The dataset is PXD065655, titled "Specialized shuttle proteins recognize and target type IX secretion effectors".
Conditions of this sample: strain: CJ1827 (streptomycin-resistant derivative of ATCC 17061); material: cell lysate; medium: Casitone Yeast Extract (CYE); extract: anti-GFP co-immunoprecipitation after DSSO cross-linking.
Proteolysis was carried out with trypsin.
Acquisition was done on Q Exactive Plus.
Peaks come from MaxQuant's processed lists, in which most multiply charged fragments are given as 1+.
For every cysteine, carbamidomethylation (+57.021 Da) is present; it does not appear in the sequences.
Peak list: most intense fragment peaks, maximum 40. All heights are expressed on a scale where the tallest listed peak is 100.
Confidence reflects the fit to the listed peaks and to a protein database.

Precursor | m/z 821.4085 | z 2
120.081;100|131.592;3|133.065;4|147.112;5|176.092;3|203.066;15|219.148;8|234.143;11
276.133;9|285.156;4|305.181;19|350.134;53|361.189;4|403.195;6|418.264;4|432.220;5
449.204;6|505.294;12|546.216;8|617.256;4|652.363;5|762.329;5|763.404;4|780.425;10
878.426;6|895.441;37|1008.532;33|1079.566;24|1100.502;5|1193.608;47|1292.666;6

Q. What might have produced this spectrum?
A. SDFVNALDQFSIASK (prob. 99%)

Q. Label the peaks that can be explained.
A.
120.081: immonium F
350.134: b(3)
1193.608: y(11)
895.441: y(8)
1008.532: y(9)
1079.566: y(10)
305.181: y(3)
203.066: b(2)
505.294: y(5)
234.143: y(2)
780.425: y(7)
276.133: QF internal
546.216: b(5)-NH3
449.204: b(4)
1292.666: y(12)
878.426: y(8)-NH3
432.220: FVNA internal
147.112: y(1)
652.363: y(6)
763.404: y(7)-NH3
617.256: b(6)-NH3
418.264: y(4)
285.156: VNA internal

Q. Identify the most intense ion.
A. What appears at m/z 120.081 is immonium F, namely the immonium ion of phenylalanine.

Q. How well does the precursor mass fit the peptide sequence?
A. With a calculated m/z of 821.4096, the error comes to -1.3 ppm.